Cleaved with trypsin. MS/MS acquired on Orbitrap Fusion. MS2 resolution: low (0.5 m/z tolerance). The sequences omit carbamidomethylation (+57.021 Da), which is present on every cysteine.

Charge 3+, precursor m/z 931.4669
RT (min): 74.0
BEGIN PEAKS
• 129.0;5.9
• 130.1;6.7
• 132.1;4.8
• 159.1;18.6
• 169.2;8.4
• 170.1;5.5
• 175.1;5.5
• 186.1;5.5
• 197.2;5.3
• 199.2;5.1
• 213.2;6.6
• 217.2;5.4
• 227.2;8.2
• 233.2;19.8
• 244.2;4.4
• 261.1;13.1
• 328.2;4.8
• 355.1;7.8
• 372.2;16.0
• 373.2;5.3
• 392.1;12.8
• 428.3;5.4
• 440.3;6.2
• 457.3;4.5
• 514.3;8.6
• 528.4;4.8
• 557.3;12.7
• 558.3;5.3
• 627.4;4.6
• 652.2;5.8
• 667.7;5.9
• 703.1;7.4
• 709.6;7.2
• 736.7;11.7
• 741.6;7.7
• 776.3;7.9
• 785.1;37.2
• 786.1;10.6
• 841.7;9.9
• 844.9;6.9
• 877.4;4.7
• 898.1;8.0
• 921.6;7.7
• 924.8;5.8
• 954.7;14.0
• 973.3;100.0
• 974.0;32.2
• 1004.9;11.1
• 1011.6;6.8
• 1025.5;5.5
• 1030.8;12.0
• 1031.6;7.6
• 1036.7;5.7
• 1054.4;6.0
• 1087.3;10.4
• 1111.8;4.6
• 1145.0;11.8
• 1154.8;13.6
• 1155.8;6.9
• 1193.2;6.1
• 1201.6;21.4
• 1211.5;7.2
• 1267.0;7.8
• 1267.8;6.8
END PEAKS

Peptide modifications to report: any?
The answer is no.

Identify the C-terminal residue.
R, that is, arginine.

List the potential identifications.
WGQLSDVVLLLPHGHEGQGPDHTSGR (0.99)

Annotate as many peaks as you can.
175.1 -> y1, 557.3 -> y5, 1011.6 -> y10, 736.7 -> y14++, 785.1 -> y15++, 841.7 -> y16++, 898.1 -> y17++, 1154.8 -> y22++, 244.2 -> b2, 372.2 -> b3, 355.1 -> b3-NH3, 954.7 -> y18++ or y9, 159.1 -> imm. W, 373.2 -> b3 iso1, 558.3 -> y5 iso1

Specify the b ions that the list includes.
b2 and b3.

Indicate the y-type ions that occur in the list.
y1, y5, y10, y14, y15, y16, y17 and y22.